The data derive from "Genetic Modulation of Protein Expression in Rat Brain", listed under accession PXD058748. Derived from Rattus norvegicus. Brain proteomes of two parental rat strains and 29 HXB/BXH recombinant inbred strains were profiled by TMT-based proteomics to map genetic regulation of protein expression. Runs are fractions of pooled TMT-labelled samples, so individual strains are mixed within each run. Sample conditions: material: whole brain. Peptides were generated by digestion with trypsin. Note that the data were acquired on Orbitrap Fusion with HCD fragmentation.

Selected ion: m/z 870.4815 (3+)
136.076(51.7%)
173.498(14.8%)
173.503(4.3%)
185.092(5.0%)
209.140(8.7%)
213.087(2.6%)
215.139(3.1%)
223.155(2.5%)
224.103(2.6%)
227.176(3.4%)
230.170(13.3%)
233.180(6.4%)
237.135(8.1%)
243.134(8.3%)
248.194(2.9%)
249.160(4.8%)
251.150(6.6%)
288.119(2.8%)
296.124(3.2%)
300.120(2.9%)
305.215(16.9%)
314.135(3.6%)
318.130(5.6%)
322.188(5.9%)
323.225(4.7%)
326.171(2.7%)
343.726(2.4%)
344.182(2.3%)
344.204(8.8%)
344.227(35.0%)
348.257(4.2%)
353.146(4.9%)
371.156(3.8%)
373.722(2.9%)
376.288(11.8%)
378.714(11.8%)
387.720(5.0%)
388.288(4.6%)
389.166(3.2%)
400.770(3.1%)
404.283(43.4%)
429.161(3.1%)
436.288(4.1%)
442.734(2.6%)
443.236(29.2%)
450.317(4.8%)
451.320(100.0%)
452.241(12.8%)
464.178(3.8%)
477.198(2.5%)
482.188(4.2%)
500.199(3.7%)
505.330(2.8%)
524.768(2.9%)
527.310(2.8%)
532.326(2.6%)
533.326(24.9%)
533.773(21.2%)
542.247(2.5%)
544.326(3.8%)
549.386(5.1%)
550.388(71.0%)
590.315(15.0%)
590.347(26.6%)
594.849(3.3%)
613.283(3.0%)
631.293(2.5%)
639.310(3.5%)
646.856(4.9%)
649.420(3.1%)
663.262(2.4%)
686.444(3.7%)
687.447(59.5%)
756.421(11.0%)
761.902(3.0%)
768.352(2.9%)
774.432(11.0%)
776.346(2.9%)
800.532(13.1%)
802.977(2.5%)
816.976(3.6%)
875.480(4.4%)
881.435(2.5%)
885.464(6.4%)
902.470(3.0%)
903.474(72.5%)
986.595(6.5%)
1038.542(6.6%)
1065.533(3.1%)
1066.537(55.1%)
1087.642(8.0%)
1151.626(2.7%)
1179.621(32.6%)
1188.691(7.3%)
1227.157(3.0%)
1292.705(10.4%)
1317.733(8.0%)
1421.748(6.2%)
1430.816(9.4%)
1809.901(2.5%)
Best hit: [TMTpro]-VEGPSEYILETTDALHVK[TMTpro]
P(correct): 0.99
Modifications: a TMTpro tag on the N-terminus and a TMTpro tag on K18; Formula: C105[13C]14H191N23[15N]4O37; Calculated mass: 2608.4245 Da; Error: -0.7 ppm; Intensity explained: 75%; Bond coverage: 16 of 17; Stretches of unproven order: P4-S5
Peak annotations:
m/z 451.320: y1
m/z 903.474: b6
m/z 550.388: y2
m/z 687.447: y3
m/z 1066.537: b7
m/z 136.076: imm(Y)
m/z 404.283: b1
m/z 344.227: y3^2
m/z 1179.621: b8
m/z 590.347: b3
m/z 533.326: b2
m/z 305.215: tag ion
m/z 800.532: y4
m/z 376.288: a1
m/z 756.421: b5-18
m/z 774.432: b5
m/z 1292.705: b9
m/z 1430.816: y10
m/z 209.140: internal HV-28
m/z 243.134: internal LE
m/z 237.135: internal HV
m/z 1087.642: y7
m/z 1317.733: y9
m/z 1188.691: y8
m/z 1038.542: a7
m/z 251.150: internal LH
m/z 986.595: y6
m/z 885.464: b6-18
m/z 1421.748: b10
m/z 322.188: internal ALH
m/z 318.130: internal TTD
m/z 185.092: internal PS
m/z 875.480: a6
m/z 436.288: y5^2
m/z 371.156: internal EGPS
m/z 544.326: y7^2
m/z 314.135: internal PSE
m/z 227.176: internal IL
m/z 594.849: y8^2
m/z 296.124: internal PSE-18
m/z 389.166: internal TTDA
m/z 400.770: y4^2
m/z 215.139: internal LE-28
m/z 300.120: internal TTD-18
m/z 288.119: internal TDA
m/z 505.330: a2
m/z 1151.626: a8
m/z 326.171: internal LET-18
m/z 223.155: internal LH-28
m/z 477.198: internal PSEY
m/z 1809.901: b14
m/z 344.182: internal LET